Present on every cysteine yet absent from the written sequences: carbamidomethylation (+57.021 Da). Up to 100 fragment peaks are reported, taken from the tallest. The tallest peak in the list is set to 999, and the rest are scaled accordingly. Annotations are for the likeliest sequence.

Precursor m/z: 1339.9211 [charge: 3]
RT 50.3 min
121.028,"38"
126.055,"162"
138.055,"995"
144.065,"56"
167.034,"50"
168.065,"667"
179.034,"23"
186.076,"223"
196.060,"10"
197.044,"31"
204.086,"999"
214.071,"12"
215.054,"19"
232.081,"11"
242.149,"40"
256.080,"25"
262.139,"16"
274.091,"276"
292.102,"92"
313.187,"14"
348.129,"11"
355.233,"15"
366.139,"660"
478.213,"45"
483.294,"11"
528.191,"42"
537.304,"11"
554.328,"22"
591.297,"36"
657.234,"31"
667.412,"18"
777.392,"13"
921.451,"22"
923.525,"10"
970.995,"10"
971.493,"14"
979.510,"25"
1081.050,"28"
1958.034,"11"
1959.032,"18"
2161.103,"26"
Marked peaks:
262.139  y_2 +DK
478.213  y_4 +SE
591.297  y_5 +L
777.392  y_7 +SV
921.451  y_9 +GS
242.149  b_2 +LQ
355.233  b_3 +L
483.294  b_4 +Q
554.328  b_5 +A
667.412  b_6 +L
923.525  b_8 +QQ
537.304  b_5-NH3
138.055  oxonium HexNAc fragment
144.065  oxonium HexNAc fragment
168.065  oxonium HexNAc-2H2O
186.076  oxonium HexNAc-H2O
204.086  oxonium HexNAc
274.091  oxonium NeuAc-H2O
292.102  oxonium NeuAc
366.139  oxonium HexHexNAc
528.191  oxonium Hex2HexNAc
657.234  oxonium HexHexNAcNeuAc
979.510  Y0²⁺
1081.050  Y1²⁺
2161.103  Y1
313.187  LQA internal
Matches: {"LQLQALQQNGSSVLSEDK plus an N-glycan near 2060 Da; its composition is open": 0.90}
Precursor neutral mass: 4016.741 Da

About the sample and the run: The origin of the sample is Homo sapiens. Conditions of this sample: strain: HEK293T; material: cell lysate; genotype: Flag-ACE2 overexpression; treatment: bait: Flag-ACE2; extract: anti-FLAG M2 immunoprecipitation, whole gel lane. Proteins were proteolysed with trypsin. Tandem mass spectra were obtained on Q Exactive HF by means of HCD fragmentation.